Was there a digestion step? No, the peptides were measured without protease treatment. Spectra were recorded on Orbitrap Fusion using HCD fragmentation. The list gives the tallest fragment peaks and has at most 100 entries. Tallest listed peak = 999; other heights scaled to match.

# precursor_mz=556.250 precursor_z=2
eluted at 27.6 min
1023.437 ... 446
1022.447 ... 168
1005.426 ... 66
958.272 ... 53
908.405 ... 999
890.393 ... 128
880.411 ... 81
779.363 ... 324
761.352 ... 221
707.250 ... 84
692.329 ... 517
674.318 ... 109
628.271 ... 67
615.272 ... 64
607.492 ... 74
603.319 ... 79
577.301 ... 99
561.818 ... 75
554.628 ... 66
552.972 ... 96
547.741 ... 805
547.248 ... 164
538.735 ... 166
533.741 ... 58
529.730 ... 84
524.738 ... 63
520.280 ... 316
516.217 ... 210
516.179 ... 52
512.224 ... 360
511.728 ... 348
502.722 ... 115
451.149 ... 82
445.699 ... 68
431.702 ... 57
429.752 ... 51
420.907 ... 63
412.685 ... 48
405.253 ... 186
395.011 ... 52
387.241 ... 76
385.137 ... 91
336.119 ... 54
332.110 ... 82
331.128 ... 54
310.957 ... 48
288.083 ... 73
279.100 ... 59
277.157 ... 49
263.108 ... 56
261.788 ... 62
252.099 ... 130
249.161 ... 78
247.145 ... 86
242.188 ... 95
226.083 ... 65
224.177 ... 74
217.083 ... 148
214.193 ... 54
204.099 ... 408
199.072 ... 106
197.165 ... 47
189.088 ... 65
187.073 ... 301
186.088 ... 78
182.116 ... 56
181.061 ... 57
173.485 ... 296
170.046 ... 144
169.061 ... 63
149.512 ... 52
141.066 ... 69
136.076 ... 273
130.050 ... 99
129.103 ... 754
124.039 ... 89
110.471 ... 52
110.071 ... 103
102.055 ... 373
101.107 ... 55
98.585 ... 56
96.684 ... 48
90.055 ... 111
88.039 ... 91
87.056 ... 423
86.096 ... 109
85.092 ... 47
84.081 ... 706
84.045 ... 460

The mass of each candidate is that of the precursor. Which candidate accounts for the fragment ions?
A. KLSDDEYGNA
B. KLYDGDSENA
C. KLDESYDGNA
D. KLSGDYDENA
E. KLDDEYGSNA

The answer is KLYDGDSENA, option B.

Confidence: secure
Peak annotations: 84.045 [immonium E-H2O] | 84.081 [immonium K-NH3] | 86.096 [immonium L/I] | 87.056 [immonium N] | 88.039 [immonium D] | 90.055 [y1] | 101.107 [a1] | 102.055 [immonium E] | 136.076 [immonium Y] | 186.088 [y2-H2O] | 187.073 [y2-NH3] | 189.088 [int(SE-CO)] | 199.072 [int(SE-H2O)] | 204.099 [y2] | 214.193 [a2] | 217.083 [int(SE)] | 224.177 [b2-H2O] | 242.188 [b2] | 249.161 [int(LY-CO)] | 277.157 [int(LY)] | 279.100 [int(YD)] | 288.083 [int(DGD)] | 331.128 [int(SEN)] | 332.110 [int(DSE)] | 336.119 [int(YDG)] | 387.241 [b3-H2O] | 405.253 [b3] | 445.699 [b8-H2O^2] | 451.149 [int(YDGD)] | 502.722 [b9-H2O^2] | 511.728 [b9^2] | 520.280 [b4] | 547.248 [p-H2O^2] | 547.741 [p-NH3^2] | 577.301 [b5] | 674.318 [b6-H2O] | 692.329 [b6] | 707.250 [y7] | 761.352 [b7-H2O] | 779.363 [b7] | 880.411 [a8] | 890.393 [b8-H2O] | 908.405 [b8] | 1005.426 [b9-NH3] | 1022.447 [b9]